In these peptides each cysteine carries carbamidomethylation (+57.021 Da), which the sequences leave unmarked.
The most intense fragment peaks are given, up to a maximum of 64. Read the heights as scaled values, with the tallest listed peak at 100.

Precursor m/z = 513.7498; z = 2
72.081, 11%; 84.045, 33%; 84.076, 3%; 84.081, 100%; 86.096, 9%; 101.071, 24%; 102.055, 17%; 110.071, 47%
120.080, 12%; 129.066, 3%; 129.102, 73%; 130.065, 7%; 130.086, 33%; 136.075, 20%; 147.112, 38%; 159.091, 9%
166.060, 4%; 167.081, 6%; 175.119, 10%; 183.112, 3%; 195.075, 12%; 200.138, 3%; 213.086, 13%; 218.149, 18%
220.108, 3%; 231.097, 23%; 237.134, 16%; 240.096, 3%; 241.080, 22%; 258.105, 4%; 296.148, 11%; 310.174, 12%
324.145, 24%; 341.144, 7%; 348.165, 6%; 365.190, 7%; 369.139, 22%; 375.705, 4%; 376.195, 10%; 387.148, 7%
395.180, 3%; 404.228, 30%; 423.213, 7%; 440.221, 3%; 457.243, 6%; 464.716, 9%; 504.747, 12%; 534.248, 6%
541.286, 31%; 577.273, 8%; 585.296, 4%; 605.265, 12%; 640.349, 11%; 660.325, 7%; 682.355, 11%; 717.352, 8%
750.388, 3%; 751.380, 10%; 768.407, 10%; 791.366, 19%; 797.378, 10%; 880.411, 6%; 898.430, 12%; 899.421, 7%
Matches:
#1 EEQVHWAK, probability 0.90
Mods: none; Precursor error: -7.8 ppm; Bonds covered: 6 of 7; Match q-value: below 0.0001; Organism: Mytilus edulis; Observed mass: 1025.485 Da
Ion assignments: 84.08 (immonium K-NH3) | 129.10 (y1-H2O) | 110.07 (immonium H) | 147.11 (y1) | 84.05 (immonium E-H2O) | 130.09 (y1-NH3) | 541.29 (y4) | 404.23 (y3) | 101.07 (immonium Q) | 324.15 (HW internal) | 231.10 (a2) | 369.14 (b3-H2O) | 241.08 (b2-H2O) | 218.15 (y2) | 102.06 (a1) | 237.13 (VH internal) | 504.75 (precursor-H2O^2+) | 605.27 (b5-H2O) | 296.15 (HW-CO internal) | 640.35 (y5) | 72.08 (immonium V) | 376.20 (y6-NH3^2+) | 751.38 (y6-NH3) | 768.41 (y6) | 159.09 (immonium W) | 365.19 (QVH internal) | 423.21 (VHW internal) | 387.15 (b3) | 258.11 (EQ internal) | 440.22 (y7-H2O^2+) | 395.18 (HWA internal) | 200.14 (y2-H2O) | 240.10 (EQ-H2O internal)
Likely also present: KTDGPAFYK [z=2] - 310.17 (y2) | 457.24 (y3) | 682.36 (y6) | 717.35 (b7) | 797.38 (y7) | 880.41 (b8) | 898.43 (y8)

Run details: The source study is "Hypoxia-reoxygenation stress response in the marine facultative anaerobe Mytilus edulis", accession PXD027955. Species sampled: Mytilus edulis. Digestive gland mitochondria; Pro-Q Diamond phosphoprotein enrichment; short SDS-PAGE, in-gel reduction, alkylation, trypsin digestion, StageTip cleanup; nano-LC reversed phase ESI-MS/MS on Q Exactive Plus, label-free. Conditions of this sample: material: digestive gland mitochondria; extract: phosphoprotein enrichment; treatment: hypoxia-reoxygenation (10 min anoxia, 15 min reoxygenation). Proteolysis: trypsin.